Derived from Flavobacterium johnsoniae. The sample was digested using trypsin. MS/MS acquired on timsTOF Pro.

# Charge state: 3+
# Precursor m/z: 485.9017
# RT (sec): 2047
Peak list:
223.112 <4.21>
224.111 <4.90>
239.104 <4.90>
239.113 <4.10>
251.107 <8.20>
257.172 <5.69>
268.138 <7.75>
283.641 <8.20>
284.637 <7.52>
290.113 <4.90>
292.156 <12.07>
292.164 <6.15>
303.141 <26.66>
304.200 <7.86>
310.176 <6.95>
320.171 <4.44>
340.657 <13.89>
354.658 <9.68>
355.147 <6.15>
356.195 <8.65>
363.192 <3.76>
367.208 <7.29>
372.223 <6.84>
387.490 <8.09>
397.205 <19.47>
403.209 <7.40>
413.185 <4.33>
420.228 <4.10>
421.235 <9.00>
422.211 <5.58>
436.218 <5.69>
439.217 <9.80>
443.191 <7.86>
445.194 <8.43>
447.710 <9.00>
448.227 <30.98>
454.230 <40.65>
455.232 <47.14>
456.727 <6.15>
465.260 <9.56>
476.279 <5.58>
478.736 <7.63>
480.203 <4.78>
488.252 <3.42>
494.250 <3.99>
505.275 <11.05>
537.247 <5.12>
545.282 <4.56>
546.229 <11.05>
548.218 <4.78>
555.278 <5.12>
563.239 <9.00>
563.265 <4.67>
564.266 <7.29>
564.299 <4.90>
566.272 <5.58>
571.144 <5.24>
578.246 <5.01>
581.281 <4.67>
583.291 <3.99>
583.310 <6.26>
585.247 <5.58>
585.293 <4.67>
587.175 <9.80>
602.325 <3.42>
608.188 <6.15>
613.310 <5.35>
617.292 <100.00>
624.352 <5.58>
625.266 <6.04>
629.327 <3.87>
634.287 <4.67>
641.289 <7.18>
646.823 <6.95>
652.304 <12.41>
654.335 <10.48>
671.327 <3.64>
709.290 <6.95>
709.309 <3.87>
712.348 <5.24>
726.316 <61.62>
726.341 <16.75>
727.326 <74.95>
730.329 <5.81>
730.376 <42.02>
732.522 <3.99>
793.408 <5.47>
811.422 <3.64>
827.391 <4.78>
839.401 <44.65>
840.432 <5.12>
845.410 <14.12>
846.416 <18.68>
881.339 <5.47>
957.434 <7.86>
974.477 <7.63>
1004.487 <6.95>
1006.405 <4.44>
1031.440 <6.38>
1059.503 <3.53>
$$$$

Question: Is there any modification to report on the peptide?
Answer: No reportable modification.

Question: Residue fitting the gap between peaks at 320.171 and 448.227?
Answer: The difference is 128.056, which corresponds to glutamine (Q), residue mass 128.059.

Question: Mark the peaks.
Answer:
* 292.164 = y2-H2O
* 303.141 = b2-NH3
* 310.176 = y2
* 320.171 = b2
* 354.658 = b5-H2O++
* 355.147 = b5-NH3++
* 420.228 = a3
* 436.218 = y4-H2O
* 448.227 = b3
* 454.230 = y4
* 617.292 = y5
* 646.823 = y10++
* 709.290 = b5-NH3
* 726.316 = b5
* 730.376 = y6
* 827.391 = y7-H2O
* 839.401 = b6
* 845.410 = y7

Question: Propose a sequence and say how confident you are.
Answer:
#1 YRQYDLYSGYK (0.98)

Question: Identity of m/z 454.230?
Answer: That's y4 at m/z 454.230, in other words the last 4 residues (SGYK), charge 1+.